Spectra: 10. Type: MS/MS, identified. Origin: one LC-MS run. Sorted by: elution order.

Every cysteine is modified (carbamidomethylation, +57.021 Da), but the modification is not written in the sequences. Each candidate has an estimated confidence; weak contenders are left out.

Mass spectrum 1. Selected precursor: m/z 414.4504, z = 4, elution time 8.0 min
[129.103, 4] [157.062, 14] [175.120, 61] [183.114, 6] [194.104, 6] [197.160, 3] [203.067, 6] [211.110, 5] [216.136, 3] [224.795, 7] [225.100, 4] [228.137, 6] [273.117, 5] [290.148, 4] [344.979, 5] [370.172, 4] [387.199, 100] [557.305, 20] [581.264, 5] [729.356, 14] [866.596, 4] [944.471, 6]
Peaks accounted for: y1 = 175.120 | y2 = 290.148 | y3 = 387.199 | y3^2 = 194.104 | y5 = 557.305 | y7 = 729.356 | y9 = 944.471 | b2 = 228.137 | y2-NH3 = 273.117 | y3-NH3 = 370.172 | b2-NH3 = 211.110 | int. SD = 203.067 | int. SK = 216.136 | int. SH = 225.100
Putative IDs:
1) LNSDGSHSKGDGIPDR: 0.90
Modifications: none
Bond coverage: 7 of 15
Taxon: Homo sapiens

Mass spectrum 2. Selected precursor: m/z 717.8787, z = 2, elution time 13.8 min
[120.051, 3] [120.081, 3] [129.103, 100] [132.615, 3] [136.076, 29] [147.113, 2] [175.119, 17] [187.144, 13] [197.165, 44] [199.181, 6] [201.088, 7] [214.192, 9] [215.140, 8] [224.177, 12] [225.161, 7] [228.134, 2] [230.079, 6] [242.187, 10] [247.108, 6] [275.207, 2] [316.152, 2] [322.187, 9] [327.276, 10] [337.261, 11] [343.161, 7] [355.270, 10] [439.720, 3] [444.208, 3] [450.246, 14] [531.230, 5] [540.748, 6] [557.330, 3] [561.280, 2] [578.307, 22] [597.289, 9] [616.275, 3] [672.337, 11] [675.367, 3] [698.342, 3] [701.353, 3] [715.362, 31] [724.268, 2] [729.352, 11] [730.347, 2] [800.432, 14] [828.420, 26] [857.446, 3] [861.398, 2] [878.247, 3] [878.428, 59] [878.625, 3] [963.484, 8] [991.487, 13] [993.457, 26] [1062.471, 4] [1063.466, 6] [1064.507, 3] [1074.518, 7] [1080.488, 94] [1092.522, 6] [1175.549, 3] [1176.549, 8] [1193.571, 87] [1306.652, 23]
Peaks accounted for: y1 = 175.119 | y2 = 322.187 | y3 = 450.246 | y4 = 578.307 | y5 = 715.362 | y6 = 878.428 | y6^2 = 439.720 | y7 = 993.457 | y8 = 1080.488 | y8^2 = 540.748 | y9 = 1193.571 | y9^2 = 597.289 | y10 = 1306.652 | b2 = 242.187 | b3 = 355.270 | b5 = 557.330 | b7 = 857.446 | y4-NH3 = 561.280 | y5-NH3 = 698.342 | y6-NH3 = 861.398 | y8-H2O = 1062.471 | y8-NH3 = 1063.466 | y9-H2O = 1175.549 | y9-NH3 = 1176.549 | b2-H2O = 224.177 | b2-NH3 = 225.161 | b3-H2O = 337.261 | a2 = 214.192 | a3 = 327.276 | int. ISD = 316.152 | immonium F = 120.081 | immonium Y = 136.076
Putative IDs:
1) KIISDYHQQFR: 0.99
Modifications: none
Bond coverage: 10 of 10
Taxon: Homo sapiens

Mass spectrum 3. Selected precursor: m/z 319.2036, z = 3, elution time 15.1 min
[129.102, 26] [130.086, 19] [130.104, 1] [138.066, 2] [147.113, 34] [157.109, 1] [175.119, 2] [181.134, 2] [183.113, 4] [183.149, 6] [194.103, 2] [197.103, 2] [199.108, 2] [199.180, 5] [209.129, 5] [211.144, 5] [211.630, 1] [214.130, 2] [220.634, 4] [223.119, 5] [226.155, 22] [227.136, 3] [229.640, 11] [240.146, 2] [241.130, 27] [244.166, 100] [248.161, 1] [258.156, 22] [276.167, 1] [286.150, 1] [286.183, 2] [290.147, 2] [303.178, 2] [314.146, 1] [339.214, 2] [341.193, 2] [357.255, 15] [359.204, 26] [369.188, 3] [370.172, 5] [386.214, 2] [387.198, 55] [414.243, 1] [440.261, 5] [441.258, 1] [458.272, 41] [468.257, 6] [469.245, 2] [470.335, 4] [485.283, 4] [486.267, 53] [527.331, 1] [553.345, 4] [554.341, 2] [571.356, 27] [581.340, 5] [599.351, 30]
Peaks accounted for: y1 = 147.113 | y2 = 244.166 | y4 = 470.335 | b2 = 258.156 | b3 = 387.198 | b3^2 = 194.103 | b4 = 486.267 | b5 = 599.351 | y1-H2O = 129.102 | y1-NH3 = 130.086 | y2-H2O = 226.155 | y2-NH3 = 227.136 | b2-H2O = 240.146 | b2-NH3 = 241.130 | b3-H2O = 369.188 | b3-NH3 = 370.172 | b4-H2O = 468.257 | b4-NH3 = 469.245 | b5-H2O = 581.340 | a3 = 359.204 | a4 = 458.272 | a5 = 571.356 | int. LP-CO = 183.149 | int. LP = 211.144 | int. RE = 286.150
Putative IDs:
1) TREVLLPK: 0.99
Modifications: none
Bond coverage: 6 of 7
Taxon: Homo sapiens

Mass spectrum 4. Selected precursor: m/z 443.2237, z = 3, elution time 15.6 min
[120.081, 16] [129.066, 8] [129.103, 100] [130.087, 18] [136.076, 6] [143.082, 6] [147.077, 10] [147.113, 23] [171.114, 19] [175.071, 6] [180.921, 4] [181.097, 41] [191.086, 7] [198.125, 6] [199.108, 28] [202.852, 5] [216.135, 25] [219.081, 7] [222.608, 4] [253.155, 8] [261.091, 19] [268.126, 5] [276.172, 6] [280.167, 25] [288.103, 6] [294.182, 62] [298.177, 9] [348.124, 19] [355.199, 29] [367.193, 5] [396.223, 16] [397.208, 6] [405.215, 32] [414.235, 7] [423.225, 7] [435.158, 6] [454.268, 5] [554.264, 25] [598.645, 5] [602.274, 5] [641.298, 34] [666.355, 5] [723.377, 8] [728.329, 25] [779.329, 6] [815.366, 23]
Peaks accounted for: y1 = 147.113 | y2 = 294.182 | y3 = 423.225 | y4 = 554.264 | y5 = 641.298 | y6 = 728.329 | y7 = 815.366 | b2 = 216.135 | b4 = 414.235 | y1-H2O = 129.103 | y1-NH3 = 130.087 | y2-H2O = 276.172 | y3-H2O = 405.215 | b2-H2O = 198.125 | b2-NH3 = 199.108 | b4-H2O = 396.223 | b4-NH3 = 397.208 | int. SS-CO = 147.077 | int. SS = 175.071 | int. SM-CO = 191.086 | int. SM = 219.081 | int. ME = 261.091 | int. PTV-H2O = 280.167 | int. PTV = 298.177 | int. SME = 348.124 | int. SSME = 435.158 | immonium F = 120.081
Putative IDs:
1) SKPTVSSSMEFK: 0.99
Modifications: none
Bond coverage: 9 of 11
Taxon: Homo sapiens

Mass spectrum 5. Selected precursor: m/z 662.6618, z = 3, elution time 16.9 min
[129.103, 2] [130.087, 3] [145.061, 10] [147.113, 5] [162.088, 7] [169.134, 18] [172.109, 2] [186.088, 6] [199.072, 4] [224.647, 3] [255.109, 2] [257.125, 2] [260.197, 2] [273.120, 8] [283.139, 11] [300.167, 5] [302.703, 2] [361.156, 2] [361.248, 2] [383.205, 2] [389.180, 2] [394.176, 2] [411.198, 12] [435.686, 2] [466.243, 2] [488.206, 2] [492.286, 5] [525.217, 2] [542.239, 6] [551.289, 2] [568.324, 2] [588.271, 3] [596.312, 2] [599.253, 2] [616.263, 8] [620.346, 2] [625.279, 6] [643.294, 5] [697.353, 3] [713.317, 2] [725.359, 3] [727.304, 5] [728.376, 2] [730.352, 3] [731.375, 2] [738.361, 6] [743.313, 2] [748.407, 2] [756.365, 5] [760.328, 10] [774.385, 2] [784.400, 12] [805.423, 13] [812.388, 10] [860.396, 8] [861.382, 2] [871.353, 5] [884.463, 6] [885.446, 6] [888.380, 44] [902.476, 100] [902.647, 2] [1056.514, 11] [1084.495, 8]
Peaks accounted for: y1 = 147.113 | y2 = 260.197 | y3 = 361.248 | y4 = 492.286 | y5 = 620.346 | y6 = 748.407 | y7 = 805.423 | y8 = 902.476 | b2 = 145.061 | b3 = 273.120 | b7 = 760.328 | b8 = 888.380 | b10 = 1084.495 | y1-H2O = 129.103 | y1-NH3 = 130.087 | y6-NH3 = 731.375 | y8-H2O = 884.463 | y8-NH3 = 885.446 | b3-H2O = 255.109 | b8-NH3 = 871.353 | b8-H2O^2 = 435.686 | a10 = 1056.514 | int. GQ = 186.088 | int. QQ = 257.125 | int. PGQ = 283.139 | int. QMT = 361.156 | int. PGQQ = 411.198 | int. PGQQM = 542.239
Putative IDs:
1) SGQSEDRQPVPGQQMTLK: 0.99
Modifications: none
Bond coverage: 12 of 17
Taxon: Homo sapiens

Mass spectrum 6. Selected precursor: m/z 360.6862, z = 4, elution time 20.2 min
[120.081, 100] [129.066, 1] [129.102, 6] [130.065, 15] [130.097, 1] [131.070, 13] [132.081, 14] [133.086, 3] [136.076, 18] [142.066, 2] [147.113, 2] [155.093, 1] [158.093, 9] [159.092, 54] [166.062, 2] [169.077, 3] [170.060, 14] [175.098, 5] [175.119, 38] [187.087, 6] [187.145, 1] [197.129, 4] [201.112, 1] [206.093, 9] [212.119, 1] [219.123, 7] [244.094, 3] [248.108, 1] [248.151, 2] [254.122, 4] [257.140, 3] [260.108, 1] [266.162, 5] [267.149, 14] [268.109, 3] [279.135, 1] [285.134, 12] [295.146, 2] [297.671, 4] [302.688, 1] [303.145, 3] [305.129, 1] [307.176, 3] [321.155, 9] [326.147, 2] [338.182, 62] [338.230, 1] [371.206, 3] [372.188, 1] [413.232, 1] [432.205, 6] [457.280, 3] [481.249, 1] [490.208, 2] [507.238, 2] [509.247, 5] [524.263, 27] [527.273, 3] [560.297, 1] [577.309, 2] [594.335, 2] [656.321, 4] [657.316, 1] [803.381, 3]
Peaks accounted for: y1 = 175.119 | y2 = 338.182 | y3 = 524.263 | b2 = 295.146 | b3 = 432.205 | b4 = 560.297 | b6 = 803.381 | y1-NH3 = 158.093 | y2-NH3 = 321.155 | y3-NH3 = 507.238 | y3-NH3^2 = 254.122 | b5-NH3 = 657.316 | a2 = 267.149 | int. NE = 244.094 | int. FH-CO = 257.140 | int. HK = 266.162 | int. FH = 285.134 | int. KNE = 372.188 | int. FHK = 413.232 | int. HKNE = 509.247 | int. FHKN = 527.273 | immonium F = 120.081 | immonium Y = 136.076 | immonium W = 159.092
Putative IDs:
1) FFHKNEIWYR: 0.99
Modifications: none
Bond coverage: 7 of 9
Taxon: Homo sapiens

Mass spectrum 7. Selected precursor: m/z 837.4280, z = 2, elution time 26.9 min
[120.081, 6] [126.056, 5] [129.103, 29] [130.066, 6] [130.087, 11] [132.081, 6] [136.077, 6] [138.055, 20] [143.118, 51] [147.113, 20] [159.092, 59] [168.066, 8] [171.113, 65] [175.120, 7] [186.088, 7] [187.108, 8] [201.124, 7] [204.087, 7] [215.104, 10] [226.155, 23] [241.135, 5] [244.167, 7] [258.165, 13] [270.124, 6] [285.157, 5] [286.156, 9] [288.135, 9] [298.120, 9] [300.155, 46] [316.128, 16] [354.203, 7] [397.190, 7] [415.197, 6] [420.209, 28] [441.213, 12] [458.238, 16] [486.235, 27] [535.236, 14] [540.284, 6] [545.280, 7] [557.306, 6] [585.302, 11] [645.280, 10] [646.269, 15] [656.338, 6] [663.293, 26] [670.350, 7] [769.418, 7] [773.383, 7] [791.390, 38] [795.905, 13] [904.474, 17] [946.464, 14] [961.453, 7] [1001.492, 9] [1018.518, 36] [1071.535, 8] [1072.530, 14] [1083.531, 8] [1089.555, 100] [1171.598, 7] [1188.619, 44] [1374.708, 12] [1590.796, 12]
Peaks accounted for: y1 = 147.113 | y4 = 420.209 | y5 = 535.236 | y6 = 663.293 | y7 = 791.390 | y8 = 904.474 | y9 = 1018.518 | y10 = 1089.555 | y10^2 = 545.280 | y11 = 1188.619 | y12 = 1374.708 | b2 = 171.113 | b3 = 300.155 | b4 = 486.235 | b5 = 585.302 | b6 = 656.338 | y1-H2O = 129.103 | y1-NH3 = 130.087 | y6-H2O = 645.280 | y6-NH3 = 646.269 | y7-H2O = 773.383 | y9-NH3 = 1001.492 | y10-H2O = 1071.535 | y10-NH3 = 1072.530 | y11-NH3 = 1171.598 | a2 = 143.118 | a4 = 458.238 | a5 = 557.306 | int. AN = 186.088 | int. VAN = 285.157 | int. WV = 286.156 | int. EW-CO = 288.135 | int. EW-H2O = 298.120 | int. EW = 316.128 | int. EWV-H2O = 397.190 | int. EWV = 415.197 | immonium W = 159.092
Putative IDs:
1) GLEWVANIKQDGSEK: 0.99
Modifications: none
Bond coverage: 11 of 14
Taxon: Homo sapiens

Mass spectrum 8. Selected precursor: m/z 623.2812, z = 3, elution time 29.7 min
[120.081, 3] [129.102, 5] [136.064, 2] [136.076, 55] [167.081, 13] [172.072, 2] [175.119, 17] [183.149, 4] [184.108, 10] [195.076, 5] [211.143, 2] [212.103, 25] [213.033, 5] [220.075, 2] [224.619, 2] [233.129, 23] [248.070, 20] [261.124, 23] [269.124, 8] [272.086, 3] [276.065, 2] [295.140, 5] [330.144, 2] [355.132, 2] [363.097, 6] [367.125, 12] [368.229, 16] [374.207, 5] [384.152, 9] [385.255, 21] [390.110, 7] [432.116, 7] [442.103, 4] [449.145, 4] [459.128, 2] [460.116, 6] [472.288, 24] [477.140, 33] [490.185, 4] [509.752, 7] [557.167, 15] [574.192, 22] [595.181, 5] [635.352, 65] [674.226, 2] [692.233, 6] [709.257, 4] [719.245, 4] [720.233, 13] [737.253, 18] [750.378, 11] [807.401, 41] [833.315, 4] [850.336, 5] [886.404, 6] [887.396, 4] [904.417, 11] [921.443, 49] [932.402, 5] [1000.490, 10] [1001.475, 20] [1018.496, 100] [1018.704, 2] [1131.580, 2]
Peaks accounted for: y1 = 175.119 | y3 = 385.255 | y4 = 472.288 | y5 = 635.352 | y6 = 750.378 | y7 = 807.401 | y8 = 921.443 | y9 = 1018.496 | y9^2 = 509.752 | y10 = 1131.580 | b2 = 248.070 | b3 = 363.097 | b4 = 477.140 | b5 = 574.192 | b6 = 737.253 | b7 = 850.336 | y3-NH3 = 368.229 | y8-NH3 = 904.417 | y9-H2O = 1000.490 | y9-NH3 = 1001.475 | b4-H2O = 459.128 | b4-NH3 = 460.116 | b5-NH3 = 557.167 | b6-H2O = 719.245 | b6-NH3 = 720.233 | b7-NH3 = 833.315 | a2 = 220.075 | a4 = 449.145 | a6 = 709.257 | int. NG = 172.072 | int. IP-CO = 183.149 | int. NP-CO = 184.108 | int. IP = 211.143 | int. NP = 212.103 | int. PY-CO = 233.129 | int. PY = 261.124 | int. PNG = 269.124 | int. CD = 276.065 | int. PYI = 374.207 | int. PNGD = 384.152 | int. CDN = 390.110 | immonium Y = 136.076
Putative IDs:
1) SCDNPYIPNGDYSPLR: 0.99
Modifications: only the fixed ones
Bond coverage: 13 of 15
Taxon: Homo sapiens

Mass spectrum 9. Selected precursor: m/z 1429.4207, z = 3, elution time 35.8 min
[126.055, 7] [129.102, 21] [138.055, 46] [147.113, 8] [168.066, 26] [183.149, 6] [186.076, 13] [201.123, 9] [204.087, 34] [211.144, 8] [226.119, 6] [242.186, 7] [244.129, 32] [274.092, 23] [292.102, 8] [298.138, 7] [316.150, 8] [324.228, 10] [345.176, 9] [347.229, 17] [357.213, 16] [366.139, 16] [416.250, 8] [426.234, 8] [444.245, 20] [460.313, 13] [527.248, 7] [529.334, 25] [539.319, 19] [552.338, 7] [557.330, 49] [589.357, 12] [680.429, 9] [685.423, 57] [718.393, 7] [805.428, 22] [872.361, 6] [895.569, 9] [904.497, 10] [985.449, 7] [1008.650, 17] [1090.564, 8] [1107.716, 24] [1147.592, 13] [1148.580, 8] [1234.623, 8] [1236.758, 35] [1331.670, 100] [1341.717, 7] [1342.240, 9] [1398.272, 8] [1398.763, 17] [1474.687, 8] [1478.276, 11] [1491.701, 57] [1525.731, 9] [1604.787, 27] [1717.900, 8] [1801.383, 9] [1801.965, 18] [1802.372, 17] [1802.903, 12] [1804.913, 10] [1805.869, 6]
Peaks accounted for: y1 = 147.113 | y3 = 347.229 | y4 = 460.313 | y5 = 589.357 | y6 = 718.393 | y7 = 805.428 | y8 = 904.497 | y10 = 1090.564 | y11 = 1147.592 | y12 = 1234.623 | y13 = 1331.670 | y14 = 1491.701 | y15 = 1604.787 | y17 = 1804.913 | y28^2 = 1525.731 | b2 = 244.129 | b3 = 345.176 | b4 = 444.245 | b5 = 557.330 | b6 = 685.423 | b8 = 895.569 | b9 = 1008.650 | b10 = 1107.716 | b11 = 1236.758 | b24^2 = 1341.717 | b25^2 = 1398.272 | b26^2 = 1478.276 | y1-H2O = 129.102 | y2-H2O = 242.186 | y14-NH3 = 1474.687 | b2-H2O = 226.119 | b4-H2O = 426.234 | b5-H2O = 539.319 | a4 = 416.250 | a5 = 529.334 | int. PL-CO = 183.149 | int. TV = 201.123 | int. PL = 211.144 | int. DTV-H2O = 298.138 | int. DTV = 316.150 | int. PLL = 324.228 | int. PSGGEV = 527.248 | int. PLLVE = 552.338 | b25^2 M+1 = 1398.763
Putative IDs:
1) KDTVIKPLLVEPEGLEKETTFNSLLCPSGGEVSEELSLK: 0.99
Modifications: only the fixed ones
Bond coverage: 23 of 38
Taxon: Homo sapiens

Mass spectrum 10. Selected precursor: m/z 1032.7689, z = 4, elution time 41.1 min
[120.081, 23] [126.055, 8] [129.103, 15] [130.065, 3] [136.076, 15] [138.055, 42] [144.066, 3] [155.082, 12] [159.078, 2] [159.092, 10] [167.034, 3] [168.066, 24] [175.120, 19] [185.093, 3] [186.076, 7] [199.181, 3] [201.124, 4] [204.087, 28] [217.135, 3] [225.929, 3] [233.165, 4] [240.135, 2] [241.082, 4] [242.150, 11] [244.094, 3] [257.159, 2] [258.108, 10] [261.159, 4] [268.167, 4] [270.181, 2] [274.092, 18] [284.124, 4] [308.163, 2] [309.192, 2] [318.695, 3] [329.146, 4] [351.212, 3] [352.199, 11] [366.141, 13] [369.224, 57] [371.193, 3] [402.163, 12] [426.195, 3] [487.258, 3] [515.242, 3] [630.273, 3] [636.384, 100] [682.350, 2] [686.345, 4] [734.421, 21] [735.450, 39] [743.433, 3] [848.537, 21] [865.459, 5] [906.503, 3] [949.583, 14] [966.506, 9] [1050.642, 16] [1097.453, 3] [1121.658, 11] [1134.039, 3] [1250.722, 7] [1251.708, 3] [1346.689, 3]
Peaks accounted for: y1 = 175.120 | y3 = 369.224 | y6 = 636.384 | y6^2 = 318.695 | y7 = 735.450 | y8 = 848.537 | y9 = 949.583 | y10 = 1050.642 | y11 = 1121.658 | y12 = 1250.722 | b2 = 159.078 | b4 = 402.163 | b5 = 515.242 | b6 = 630.273 | y3-H2O = 351.212 | y3-NH3 = 352.199 | int. PG = 155.082 | int. IF-CO = 233.165 | int. IQ = 242.150 | int. QD = 244.094 | int. QK = 257.159 | int. QE = 258.108 | int. IF = 261.159 | int. PGI = 268.167 | int. PGE = 284.124 | int. QEA = 329.146 | int. IQE = 371.193 | int. PGEAA = 426.195 | immonium F = 120.081 | immonium Y = 136.076 | immonium W = 159.092
Putative IDs:
1) ASQDIDDDMNWYQQKPGEAAIFIIQEATTLVPGIPPR: 0.90
Modifications: none
Bond coverage: 13 of 36
Taxon: Homo sapiens

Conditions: Organism: Homo sapiens. Sample details: material: serum; clinical group: HLA-conferred type 1 diabetes risk. For digestion, trypsin was used. Fragmentation was carried out by HCD, with Q Exactive HF as the instrument.